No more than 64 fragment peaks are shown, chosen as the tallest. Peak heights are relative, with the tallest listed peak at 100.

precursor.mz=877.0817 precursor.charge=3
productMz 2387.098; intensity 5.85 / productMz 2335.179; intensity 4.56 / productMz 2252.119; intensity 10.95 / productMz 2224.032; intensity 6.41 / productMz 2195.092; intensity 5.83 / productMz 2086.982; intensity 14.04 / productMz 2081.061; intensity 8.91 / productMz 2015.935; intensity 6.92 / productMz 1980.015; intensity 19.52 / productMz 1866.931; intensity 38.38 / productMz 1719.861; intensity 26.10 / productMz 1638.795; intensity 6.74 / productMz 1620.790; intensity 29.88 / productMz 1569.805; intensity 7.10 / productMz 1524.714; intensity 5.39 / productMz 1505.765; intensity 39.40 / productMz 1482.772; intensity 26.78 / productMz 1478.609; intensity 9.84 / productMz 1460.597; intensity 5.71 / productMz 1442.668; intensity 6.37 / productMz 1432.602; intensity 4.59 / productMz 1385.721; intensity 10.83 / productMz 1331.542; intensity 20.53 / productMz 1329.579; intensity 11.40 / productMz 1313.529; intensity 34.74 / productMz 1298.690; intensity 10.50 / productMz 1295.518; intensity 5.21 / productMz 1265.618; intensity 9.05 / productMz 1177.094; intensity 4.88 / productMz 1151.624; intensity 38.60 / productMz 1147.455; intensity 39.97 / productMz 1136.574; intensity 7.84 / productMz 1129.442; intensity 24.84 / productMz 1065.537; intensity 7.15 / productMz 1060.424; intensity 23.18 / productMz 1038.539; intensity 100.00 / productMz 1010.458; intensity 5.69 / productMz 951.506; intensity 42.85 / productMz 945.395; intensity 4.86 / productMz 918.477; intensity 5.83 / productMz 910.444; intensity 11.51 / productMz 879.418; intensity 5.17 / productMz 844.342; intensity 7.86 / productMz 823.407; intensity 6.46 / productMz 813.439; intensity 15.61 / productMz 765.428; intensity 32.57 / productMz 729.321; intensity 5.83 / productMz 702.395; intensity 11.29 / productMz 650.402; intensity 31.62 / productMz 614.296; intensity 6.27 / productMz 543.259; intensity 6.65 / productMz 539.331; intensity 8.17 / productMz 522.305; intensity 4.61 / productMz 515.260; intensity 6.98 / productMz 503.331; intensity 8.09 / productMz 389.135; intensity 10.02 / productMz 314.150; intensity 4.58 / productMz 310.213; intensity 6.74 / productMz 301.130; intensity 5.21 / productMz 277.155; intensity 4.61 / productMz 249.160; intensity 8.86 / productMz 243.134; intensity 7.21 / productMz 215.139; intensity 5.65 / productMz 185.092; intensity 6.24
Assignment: IEYHADDTDSPSFLSWDFSLRK, confident
Mass error: +3.8 ppm
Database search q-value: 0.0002
Protein's organism: Sordaria macrospora
Measured neutral mass: 2628.223 Da
Order taken from the database: I1-E2, S19-K22
Fragment matches: 185.092 = internal-SP | 215.139 = a2 | 243.134 = b2 | 301.130 = internal-YH | 503.331 = y4 | 515.260 = a4 | 543.259 = b4 | 614.296 = b5 | 650.402 = y5 | 729.321 = b6 | 765.428 = y6 | 844.342 = b7 | 945.395 = b8 | 951.506 = y7 | 1038.539 = y8 | 1060.424 = b9 | 1129.442 = b10-H2O | 1147.455 = b10 | 1151.624 = y9 | 1298.690 = y10 | 1313.529 = b12-H2O | 1331.542 = b12 | 1385.721 = y11 | 1460.597 = b13-H2O | 1478.609 = b13 | 1482.772 = y12 | 1569.805 = y13 | 2015.935 = y17 | 2086.982 = y18 | 2224.032 = y19 | 2387.098 = y20

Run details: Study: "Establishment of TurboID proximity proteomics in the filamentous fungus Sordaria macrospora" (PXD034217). The analysed material came from Sordaria macrospora. Experimental condition: material: mycelium; medium: Sordaria Westergaard's medium with 50 nM biotin and 40 mg/L arginine; time: 4 days growth; treatment: biotin boost 10 µM, 30 min; extract: biotin affinity purification (Strep-Tactin). The proteins had been digested by trypsin. Spectrometer: Q Exactive HF. Where isotope peaks gave a fragment's charge, it was converted to its singly charged m/z.